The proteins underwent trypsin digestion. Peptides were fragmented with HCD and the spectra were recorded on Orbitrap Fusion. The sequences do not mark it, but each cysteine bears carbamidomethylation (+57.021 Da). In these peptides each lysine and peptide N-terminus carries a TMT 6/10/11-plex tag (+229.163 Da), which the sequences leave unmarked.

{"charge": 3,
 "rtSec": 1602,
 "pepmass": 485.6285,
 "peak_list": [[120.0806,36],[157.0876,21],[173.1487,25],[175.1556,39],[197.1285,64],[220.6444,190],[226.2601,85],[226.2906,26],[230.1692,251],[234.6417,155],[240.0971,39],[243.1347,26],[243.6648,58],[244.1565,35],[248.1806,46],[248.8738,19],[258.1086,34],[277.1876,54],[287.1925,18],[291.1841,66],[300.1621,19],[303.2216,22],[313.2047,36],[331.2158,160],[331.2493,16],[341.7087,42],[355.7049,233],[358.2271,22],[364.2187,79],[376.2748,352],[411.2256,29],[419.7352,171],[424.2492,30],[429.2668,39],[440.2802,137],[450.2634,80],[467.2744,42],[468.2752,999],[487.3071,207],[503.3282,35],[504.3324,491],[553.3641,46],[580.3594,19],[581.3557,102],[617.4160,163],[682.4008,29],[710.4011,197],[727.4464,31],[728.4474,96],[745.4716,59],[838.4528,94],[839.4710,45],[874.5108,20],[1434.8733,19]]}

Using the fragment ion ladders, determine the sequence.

For precursor m/z 485.6285 and charge 3+: neutral mass 1453.864 Da.

We read the y series from the C-terminus, starting from water plus a proton (19.018):
y1 376.2748: +357.2570 = K(+229.16)
y2 504.3324: +128.0576 = Q
y3 617.4160: +113.0836 = L/I
y4 745.4716: +128.0556 = Q
y5 874.5108: +129.0392 = E
MH+ - last y ion: 580.36 = a gap (residues unknown)

b ions: N-terminus first, starting mass one proton (1.007):
b1 331.2158: +330.2085 = T with the terminal +229.16
b2 468.2752: +137.0594 = H
b3 581.3557: +113.0805 = L/I
b4 710.4011: +129.0454 = E
b5 838.4528: +128.0517 = Q
Final b -> MH+ less water: 598.41 = a gap (residues unknown)

THIEQIQK matches; calculated mass 1453.866 Da. Note that the steps do not separate L from I.

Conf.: 99%
Annotated peaks:
| m/z | ion |
|---|---|
| 468.28 | b2 |
| 504.33 | y2 |
| 376.27 | y1 |
| 230.17 | intact tag |
| 355.70 | b4(2+) |
| 487.31 | y2-NH3 |
| 710.40 | b4 |
| 419.74 | b5(2+) |
| 617.42 | y3 |
| 331.22 | b1 |
| 234.64 | b2(2+) |
| 440.28 | a2 |
| 581.36 | b3 |
| 728.45 | y4-NH3 |
| 838.45 | b5 |
| 450.26 | b2-H2O |
| 291.18 | b3(2+) |
| 745.47 | y4 |
| 553.36 | a3 |
| 467.27 | b6-H2O(2+) |
| 240.10 | internal EQ-H2O |
| 244.16 | y2-NH3(2+) |
| 258.11 | internal EQ |
| 411.23 | b5-NH3(2+) |
| 243.13 | internal IE |
| 303.22 | a1 |
| 874.51 | y5 |